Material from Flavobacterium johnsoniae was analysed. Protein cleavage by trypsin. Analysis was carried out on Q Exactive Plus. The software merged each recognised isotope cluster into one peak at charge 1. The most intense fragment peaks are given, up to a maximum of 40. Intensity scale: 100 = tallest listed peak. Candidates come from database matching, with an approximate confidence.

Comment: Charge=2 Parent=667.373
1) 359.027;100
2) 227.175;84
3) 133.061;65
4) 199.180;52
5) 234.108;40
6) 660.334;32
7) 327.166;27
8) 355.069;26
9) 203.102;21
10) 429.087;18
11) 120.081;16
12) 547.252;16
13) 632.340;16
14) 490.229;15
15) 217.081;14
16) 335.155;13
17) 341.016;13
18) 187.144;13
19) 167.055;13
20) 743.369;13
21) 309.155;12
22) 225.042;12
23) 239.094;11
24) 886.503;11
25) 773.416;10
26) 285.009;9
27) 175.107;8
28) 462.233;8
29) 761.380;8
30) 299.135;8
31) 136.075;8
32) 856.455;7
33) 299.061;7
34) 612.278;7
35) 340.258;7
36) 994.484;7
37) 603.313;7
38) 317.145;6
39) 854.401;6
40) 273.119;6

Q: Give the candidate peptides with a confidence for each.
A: LIIPTQYGITTN, confident

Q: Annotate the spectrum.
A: 133.061 y(1) +N, 234.108 y(2) +T, 335.155 y(3) +T, 994.484 y(9), 227.175 b(2) +LI, 340.258 b(3) +I, 886.503 b(8), 217.081 y(2)-NH3, 317.145 y(3)-H2O, 199.180 a(2), 309.155 internal-PTQ-H2O, 327.166 internal-PTQ, 462.233 internal-QYGI, 490.229 internal-PTQY, 547.252 internal-PTQYG, 660.334 internal-PTQYGI, 136.075 imm(Y)

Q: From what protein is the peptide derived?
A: WG containing repeat-containing protein (SAMN05444388_101841, A0A1M5HFM2), residues 311 to 322.